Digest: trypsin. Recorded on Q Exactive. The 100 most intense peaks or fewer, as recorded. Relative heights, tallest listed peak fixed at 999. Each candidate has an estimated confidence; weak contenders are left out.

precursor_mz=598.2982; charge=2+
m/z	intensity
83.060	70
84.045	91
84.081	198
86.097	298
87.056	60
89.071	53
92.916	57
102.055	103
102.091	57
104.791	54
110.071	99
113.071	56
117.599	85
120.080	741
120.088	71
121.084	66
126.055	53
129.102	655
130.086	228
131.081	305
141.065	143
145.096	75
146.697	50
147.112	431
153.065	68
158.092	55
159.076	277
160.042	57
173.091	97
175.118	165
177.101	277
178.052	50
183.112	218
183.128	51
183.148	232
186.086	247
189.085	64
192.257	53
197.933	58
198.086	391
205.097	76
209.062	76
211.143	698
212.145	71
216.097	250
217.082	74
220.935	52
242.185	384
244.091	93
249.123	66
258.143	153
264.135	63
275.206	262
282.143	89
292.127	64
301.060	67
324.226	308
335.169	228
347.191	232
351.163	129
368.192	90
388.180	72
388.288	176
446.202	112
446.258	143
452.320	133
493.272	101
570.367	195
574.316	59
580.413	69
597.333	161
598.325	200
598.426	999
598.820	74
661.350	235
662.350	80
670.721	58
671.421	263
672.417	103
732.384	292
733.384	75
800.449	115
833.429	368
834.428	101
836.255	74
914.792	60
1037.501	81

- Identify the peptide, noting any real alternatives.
  ASGFTASQVAEK, probability 99%

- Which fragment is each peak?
  y1 147.112, y3 347.191, y4 446.258, y5 574.316, y6 661.350, y7 732.384, y8 833.429, b2 159.076, b3 216.097, y1-H2O 129.102, y1-NH3 130.086, y2-H2O 258.143, b2-H2O 141.065, b3-H2O 198.086, b5-H2O 446.202, a2 131.081, int. SGF 292.127, int. TASQ 388.180, imm(E-H2O) 84.045, imm(K-NH3) 84.081, imm(E) 102.055, imm(F) 120.080, imm(F) iso1 121.084, y6 iso1 662.350, y7 iso1 733.384, y8 iso1 834.428